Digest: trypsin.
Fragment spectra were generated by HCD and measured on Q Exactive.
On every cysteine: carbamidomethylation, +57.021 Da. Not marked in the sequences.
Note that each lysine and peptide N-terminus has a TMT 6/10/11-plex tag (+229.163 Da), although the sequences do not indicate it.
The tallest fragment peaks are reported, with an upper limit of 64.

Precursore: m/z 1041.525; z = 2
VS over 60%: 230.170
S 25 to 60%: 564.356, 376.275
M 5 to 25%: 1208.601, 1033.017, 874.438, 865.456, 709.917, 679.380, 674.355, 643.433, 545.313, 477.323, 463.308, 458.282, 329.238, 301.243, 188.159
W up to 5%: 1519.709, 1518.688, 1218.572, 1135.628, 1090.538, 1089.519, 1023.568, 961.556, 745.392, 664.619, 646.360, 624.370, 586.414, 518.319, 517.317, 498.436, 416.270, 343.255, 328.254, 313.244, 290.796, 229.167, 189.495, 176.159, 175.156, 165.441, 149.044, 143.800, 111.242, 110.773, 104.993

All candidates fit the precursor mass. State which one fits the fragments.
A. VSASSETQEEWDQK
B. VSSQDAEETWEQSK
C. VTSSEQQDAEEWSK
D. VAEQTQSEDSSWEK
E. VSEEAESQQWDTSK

Option: E; peptide: VSEEAESQQWDTSK. Matched b and y fragment ions: 3 for A, 4 for B, 4 for C, 3 for D and 14 for E.

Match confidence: 99%
Peak assignments: [(230.170, "tag ion"), (301.243, "a1"), (329.238, "b1"), (376.275, "y1"), (416.270, "b2"), (463.308, "y2"), (517.317, "a3"), (545.313, "b3"), (564.356, "y3"), (646.360, "a4"), (674.355, "b4"), (679.380, "y4"), (745.392, "b5"), (865.456, "y5"), (874.438, "b6"), (1033.017, "precursor-NH3^2"), (1089.519, "b8"), (1208.601, "y8"), (1518.688, "b11"), (1519.709, "y11-H2O")]